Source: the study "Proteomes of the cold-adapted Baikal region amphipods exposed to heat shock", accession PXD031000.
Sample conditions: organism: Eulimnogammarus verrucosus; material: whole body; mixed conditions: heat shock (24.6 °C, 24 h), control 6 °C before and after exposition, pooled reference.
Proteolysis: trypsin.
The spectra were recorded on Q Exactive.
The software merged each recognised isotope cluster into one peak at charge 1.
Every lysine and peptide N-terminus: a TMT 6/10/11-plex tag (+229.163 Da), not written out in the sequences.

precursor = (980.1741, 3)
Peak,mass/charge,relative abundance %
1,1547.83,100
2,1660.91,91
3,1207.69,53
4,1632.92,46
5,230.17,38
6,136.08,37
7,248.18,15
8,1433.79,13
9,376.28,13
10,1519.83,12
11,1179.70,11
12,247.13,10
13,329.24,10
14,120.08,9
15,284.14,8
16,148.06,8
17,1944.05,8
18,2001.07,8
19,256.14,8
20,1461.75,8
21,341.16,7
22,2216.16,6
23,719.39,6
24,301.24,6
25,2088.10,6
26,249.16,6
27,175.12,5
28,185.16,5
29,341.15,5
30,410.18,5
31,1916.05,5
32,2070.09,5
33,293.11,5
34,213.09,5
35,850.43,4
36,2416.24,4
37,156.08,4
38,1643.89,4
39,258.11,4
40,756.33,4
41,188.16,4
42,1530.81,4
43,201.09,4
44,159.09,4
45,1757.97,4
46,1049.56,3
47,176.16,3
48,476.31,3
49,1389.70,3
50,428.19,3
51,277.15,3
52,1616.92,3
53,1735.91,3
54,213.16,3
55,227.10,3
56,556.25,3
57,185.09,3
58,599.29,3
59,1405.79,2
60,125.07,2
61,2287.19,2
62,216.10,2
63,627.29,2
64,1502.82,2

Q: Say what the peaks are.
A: 148.06 -> y1 +E | 247.13 -> y2 +V | 329.24 -> b1 +V | 476.31 -> b2 +F | 719.39 -> b4 +NE | 850.43 -> b5 +M | 1207.69 -> b6 +K | 1433.79 -> b8 +PE | 1547.83 -> b9 +N | 1660.91 -> b10 +I | 1757.97 -> b11 +P | 1944.05 -> b12 +W | 2001.07 -> b13 +G | 2088.10 -> b14 +S | 2216.16 -> b16 +AG | 2287.19 -> b17 +A | 2416.24 -> b18 +E | 1530.81 -> b9-NH3 | 1643.89 -> b10-NH3 | 2070.09 -> b14-H2O | 301.24 -> a1 | 1179.70 -> a6 | 1405.79 -> a8 | 1519.83 -> a9 | 1632.92 -> a10 | 1916.05 -> a12 | 185.16 -> internal IV-CO | 201.09 -> internal AE | 213.16 -> internal IV | 216.10 -> internal GSA | 227.10 -> internal PE | 249.16 -> internal YI-CO | 256.14 -> internal PW-CO | 258.11 -> internal GAE | 277.15 -> internal YI | 284.14 -> internal PW | 293.11 -> internal EY | 341.15 -> internal PEN | 341.16 -> internal PWG | 428.19 -> internal PWGS | 556.25 -> internal PWGSAG | 120.08 -> Imm-F | 136.08 -> Imm-Y | 159.09 -> Imm-W | 230.17 -> cleaved tag

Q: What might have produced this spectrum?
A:
#1 VFNEMKPENIPWGSAGAEYIVE [0.99]

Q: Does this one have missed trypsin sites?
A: It has none.

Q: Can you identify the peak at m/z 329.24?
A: The signal at m/z 329.24 corresponds to b1, namely the first residue (V), charge 1+.

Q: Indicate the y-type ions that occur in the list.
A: y1 and y2.